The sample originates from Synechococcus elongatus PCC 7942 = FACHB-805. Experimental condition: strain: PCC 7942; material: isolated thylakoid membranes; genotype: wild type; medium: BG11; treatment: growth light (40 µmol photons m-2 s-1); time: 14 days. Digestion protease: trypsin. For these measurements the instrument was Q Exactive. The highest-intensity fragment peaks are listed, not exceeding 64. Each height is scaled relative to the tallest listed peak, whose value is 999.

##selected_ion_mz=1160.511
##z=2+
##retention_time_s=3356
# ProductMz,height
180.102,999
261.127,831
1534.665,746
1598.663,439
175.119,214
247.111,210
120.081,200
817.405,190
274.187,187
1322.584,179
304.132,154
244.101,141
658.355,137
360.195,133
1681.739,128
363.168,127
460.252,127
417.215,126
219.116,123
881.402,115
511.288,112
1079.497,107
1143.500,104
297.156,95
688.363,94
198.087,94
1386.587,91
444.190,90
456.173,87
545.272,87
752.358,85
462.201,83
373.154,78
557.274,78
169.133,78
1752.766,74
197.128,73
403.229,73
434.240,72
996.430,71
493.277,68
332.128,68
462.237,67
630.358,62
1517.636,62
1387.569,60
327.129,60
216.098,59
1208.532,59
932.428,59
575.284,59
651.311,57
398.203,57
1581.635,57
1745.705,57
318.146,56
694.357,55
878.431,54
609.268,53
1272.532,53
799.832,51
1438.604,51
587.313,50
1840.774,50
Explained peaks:
175.119,y1
274.187,y2
403.229,y3
651.311,y5
752.358,y6
881.402,y7
996.430,y8
1143.500,y9
1272.532,y10
1386.587,y11
1598.663,y13
799.832,y13(2+)
261.127,b2
360.195,b3
417.215,b4
575.284,b6
587.313,y5-CH4SO
688.363,y6-CH4SO
817.405,y7-CH4SO
932.428,y8-CH4SO
1079.497,y9-CH4SO
1322.584,y11-CH4SO
1534.665,y13-CH4SO
1581.635,y13-NH3
1681.739,y14-CH4SO
1752.766,y15-CH4SO
197.128,b2-CH4SO
511.288,b6-CH4SO
557.274,b6-H2O
658.355,b7-CH4SO
198.087,internal-GSA-H2O
216.098,internal-GSA
304.132,internal-M(ox)VG
327.129,internal-PDN
363.168,internal-GSAF
456.173,internal-PDNE
120.081,Imm-F
Best candidate: IM(ox)VGSAFPDNEFDETTM(ox)EVR (0.99)
Modified residues: oxidation on M2 and oxidation on M17
Formula: C98H150N24O37S2
Theoretical neutral mass: 2319.0035 Da
Explained intensity: 64%
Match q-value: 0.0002
From protein: Cell shape-determining protein MreB (mreB, Q31RI7)
Measured neutral mass: 2319.007 Da
Stretches of unproven order: I1-M2, S5-A6, P8-D9, T16-M17